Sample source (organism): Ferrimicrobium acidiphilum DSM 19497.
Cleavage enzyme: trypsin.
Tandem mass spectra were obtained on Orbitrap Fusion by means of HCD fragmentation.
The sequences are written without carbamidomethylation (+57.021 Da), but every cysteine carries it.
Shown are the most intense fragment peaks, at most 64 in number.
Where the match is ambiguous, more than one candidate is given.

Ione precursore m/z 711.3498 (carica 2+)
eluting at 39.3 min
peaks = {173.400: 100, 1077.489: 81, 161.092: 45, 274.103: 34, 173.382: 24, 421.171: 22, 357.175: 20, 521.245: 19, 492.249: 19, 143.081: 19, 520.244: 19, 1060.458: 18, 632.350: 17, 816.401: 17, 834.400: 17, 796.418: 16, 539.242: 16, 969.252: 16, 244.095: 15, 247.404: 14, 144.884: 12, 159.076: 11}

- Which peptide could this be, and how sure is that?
  - SADFVNTVNEIAAA (confidence 99%)

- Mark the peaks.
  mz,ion
143.081,y2-H2O+
159.076,b2+
161.092,y2+
244.095,NE internal
274.103,b3+
357.175,NEI internal
421.171,b4+
492.249,a5+
520.244,b5+
834.400,b8+
1060.458,b10-NH3+
1077.489,b10+

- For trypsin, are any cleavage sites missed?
  No missed cleavages.

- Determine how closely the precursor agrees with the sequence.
  We calculate m/z 711.3490, so the error is +1.1 ppm.

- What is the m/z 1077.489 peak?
  m/z: 1077.489 | Ion: b10+ | Description: the first 10 residues (SADFVNTVNE), charge 1+

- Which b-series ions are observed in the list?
  b2, b3, b4, b5, b8 and b10.